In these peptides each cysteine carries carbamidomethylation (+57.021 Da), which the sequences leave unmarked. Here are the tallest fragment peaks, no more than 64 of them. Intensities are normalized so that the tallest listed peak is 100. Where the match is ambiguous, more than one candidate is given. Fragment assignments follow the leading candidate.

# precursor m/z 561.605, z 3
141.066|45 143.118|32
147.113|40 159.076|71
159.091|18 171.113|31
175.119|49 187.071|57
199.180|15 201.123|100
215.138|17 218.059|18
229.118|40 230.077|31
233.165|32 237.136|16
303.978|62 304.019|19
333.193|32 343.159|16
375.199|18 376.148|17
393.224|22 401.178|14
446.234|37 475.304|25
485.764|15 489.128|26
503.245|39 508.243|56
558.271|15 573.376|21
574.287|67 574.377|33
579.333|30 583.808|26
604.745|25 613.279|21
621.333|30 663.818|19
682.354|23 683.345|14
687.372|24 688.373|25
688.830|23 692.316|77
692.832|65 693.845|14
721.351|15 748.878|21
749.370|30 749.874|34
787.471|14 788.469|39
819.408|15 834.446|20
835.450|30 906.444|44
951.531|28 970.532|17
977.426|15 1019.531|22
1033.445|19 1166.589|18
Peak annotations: y1 = 147.113 | y2 = 333.193 | y5 = 682.354 | y6 = 819.408 | y7 = 906.444 | y8 = 1019.531 | y9 = 1166.589 | y9++ = 583.808 | y10++ = 663.818 | y11++ = 692.316 | y12++ = 748.878 | b2 = 187.071 | a2 = 159.076 | immonium W = 159.091
Putative peptide: GEIGCFLSHYSVWK [99%]
PTMs: only the fixed ones
Formula: C78H111N19O21S
Explained intensity: 25%
Cleavages seen: 10 of 13
Taxon: Bos taurus

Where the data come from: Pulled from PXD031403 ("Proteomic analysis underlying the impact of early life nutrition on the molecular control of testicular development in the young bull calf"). Origin (species): Bos taurus. The sample: material: testes parenchyma. Digested with trypsin. Instrument = Q Exactive; fragmentation = HCD.